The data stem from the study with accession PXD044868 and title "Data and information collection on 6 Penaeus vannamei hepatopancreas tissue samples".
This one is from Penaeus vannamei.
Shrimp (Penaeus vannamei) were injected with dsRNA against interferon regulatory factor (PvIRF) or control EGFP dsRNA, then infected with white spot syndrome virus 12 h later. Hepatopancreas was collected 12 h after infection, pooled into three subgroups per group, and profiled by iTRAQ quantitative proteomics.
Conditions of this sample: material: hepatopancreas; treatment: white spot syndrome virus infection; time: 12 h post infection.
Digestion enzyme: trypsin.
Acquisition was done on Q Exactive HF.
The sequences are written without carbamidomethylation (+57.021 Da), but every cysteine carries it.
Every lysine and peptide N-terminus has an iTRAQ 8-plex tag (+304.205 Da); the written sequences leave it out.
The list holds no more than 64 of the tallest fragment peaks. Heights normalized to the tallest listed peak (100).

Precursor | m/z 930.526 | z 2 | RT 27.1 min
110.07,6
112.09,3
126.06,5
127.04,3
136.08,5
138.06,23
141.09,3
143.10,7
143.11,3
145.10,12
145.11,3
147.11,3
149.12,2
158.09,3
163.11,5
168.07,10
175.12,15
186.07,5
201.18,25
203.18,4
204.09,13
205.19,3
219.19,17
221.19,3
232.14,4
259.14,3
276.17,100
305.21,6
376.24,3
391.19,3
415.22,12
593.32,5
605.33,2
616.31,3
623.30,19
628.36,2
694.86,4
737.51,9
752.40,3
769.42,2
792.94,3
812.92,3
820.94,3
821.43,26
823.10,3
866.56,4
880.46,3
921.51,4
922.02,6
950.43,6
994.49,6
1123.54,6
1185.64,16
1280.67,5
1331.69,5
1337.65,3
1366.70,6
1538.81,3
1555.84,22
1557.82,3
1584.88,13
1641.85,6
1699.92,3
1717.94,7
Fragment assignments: 175.12 y1; 276.17 y2; 391.19 y3; 605.33 y5; 752.40 y6; 880.46 y7; 994.49 y8; 1123.54 y9; 737.51 b1; 866.56 b2; 628.36 b5^2+; 1584.88 b8; 792.94 b8^2+; 158.09 y1-NH3; 259.14 y2-NH3; 921.51 precursor-H2O^2+; 922.02 precursor-NH3^2+; 112.09 R-NH3 immonium
Best candidate: KENQFTIDTR
Posterior probability: 0.99
Modified residues: only the fixed ones
Molecular formula: C67[13C]14H134N22[15N]2O25
Monoisotopic mass: 1859.0362 Da
Explained intensity: 36%
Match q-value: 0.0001
Protein: Putative filamin-A isoform X4 (C7M84_021889, A0A3R7Q393)
Protein's organism: Penaeus vannamei
Stretches of unproven order: T6-I7